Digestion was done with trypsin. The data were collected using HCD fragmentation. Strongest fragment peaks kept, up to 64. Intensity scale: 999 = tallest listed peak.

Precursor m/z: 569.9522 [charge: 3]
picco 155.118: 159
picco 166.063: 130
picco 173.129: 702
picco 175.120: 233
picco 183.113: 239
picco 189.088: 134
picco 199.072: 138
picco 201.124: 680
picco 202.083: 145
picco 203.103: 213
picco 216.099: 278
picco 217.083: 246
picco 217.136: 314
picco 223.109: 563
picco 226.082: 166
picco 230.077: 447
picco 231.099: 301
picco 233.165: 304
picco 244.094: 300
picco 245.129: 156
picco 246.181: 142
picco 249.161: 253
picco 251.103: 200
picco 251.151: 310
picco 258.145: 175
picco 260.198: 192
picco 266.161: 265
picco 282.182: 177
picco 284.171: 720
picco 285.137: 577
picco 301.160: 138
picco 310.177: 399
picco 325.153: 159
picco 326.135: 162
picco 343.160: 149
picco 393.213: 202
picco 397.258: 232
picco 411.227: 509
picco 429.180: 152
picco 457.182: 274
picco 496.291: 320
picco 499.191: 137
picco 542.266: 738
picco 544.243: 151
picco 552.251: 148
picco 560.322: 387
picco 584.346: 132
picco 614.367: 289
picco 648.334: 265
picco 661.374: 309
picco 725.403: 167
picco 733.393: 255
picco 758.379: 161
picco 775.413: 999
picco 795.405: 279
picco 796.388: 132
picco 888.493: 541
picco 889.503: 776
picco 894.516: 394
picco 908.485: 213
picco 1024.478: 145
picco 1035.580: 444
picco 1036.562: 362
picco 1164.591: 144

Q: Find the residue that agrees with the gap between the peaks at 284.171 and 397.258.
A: Gap 113.087: leucine or isoleucine (L/I), residue mass 113.084.

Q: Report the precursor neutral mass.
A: The m/z less the proton mass (1.00728), all multiplied by 3, is 1706.835 Da.

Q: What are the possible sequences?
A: VTNDNEFLNTYLHK
Confidence: 0.99

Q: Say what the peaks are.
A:
ion	m/z
y2 +HK	284.171
y3 +L	397.258
y4 +Y	560.322
y5 +T	661.374
y6 +N	775.413
y7 +L	888.493
y8 +F	1035.580
y9 +E	1164.591
b2 +VT	201.124
b5 +NDN	544.243
y2-H2O	266.161
y6-NH3	758.379
y13-NH3(2+)	796.388
b2-H2O	183.113
a2	173.129

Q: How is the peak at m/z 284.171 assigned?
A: That's y2 at m/z 284.171, in other words the last 2 residues (HK), charge 1+.

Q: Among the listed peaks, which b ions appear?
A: b2 and b5.